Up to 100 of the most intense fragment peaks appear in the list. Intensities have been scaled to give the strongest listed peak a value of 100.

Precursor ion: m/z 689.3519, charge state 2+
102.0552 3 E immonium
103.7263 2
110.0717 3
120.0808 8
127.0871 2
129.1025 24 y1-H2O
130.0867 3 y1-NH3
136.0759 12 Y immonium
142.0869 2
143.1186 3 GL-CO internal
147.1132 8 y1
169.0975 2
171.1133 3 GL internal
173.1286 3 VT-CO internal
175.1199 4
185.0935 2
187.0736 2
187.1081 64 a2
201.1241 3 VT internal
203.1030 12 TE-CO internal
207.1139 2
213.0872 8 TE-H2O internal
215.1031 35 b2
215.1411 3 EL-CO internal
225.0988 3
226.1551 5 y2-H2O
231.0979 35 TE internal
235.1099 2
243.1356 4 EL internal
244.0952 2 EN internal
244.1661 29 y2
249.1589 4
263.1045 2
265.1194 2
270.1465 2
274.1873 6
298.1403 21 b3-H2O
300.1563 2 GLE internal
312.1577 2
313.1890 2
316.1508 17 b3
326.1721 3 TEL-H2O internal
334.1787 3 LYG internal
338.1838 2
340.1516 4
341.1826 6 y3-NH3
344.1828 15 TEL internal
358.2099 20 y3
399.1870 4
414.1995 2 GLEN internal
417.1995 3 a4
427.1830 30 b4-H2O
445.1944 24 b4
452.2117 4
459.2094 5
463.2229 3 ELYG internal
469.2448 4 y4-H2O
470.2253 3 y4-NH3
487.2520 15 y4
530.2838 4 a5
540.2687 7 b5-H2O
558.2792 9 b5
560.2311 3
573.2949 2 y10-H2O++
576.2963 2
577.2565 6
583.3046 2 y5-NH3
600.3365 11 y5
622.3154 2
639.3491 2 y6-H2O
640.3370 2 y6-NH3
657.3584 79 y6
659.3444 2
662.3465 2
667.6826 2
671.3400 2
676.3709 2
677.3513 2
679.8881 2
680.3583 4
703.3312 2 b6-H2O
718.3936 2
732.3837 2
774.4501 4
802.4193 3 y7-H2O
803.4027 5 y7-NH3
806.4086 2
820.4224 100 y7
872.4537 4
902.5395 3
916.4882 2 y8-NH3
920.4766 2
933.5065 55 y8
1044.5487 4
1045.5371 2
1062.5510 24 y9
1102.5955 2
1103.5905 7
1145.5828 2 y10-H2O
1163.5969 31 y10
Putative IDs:
  DVTELYGLENPK (prob. 0.99)
Mods: none
Molecular formula: C61H96N14O22
Calculated mass: 1376.6824 Da
Explained intensity: 85%
Bonds covered: 10 of 11
Protein match: UPF0288 protein MMP0154 (MMP0154, Q6M0W4)
Protein positions: 133-144
Organism: Methanococcus maripaludis
Neutral mass: 1376.689 Da
Residues whose order the peaks leave open: D1-V2

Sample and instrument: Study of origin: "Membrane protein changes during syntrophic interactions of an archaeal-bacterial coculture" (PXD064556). The study's record names Nitratidesulfovibrio vulgaris str. Hildenborough and Methanococcus maripaludis S2. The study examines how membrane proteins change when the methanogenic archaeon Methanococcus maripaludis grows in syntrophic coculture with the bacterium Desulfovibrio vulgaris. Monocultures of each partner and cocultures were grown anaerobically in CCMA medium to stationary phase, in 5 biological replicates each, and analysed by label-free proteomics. Conditions of this sample: treatment: monoculture; material: whole cells; medium: CCMA medium, anaerobic, 37 °C; time: stationary phase. enzyme=trypsin. Mass spectrometer: Orbitrap Exploris 480. Fragmentation method: HCD.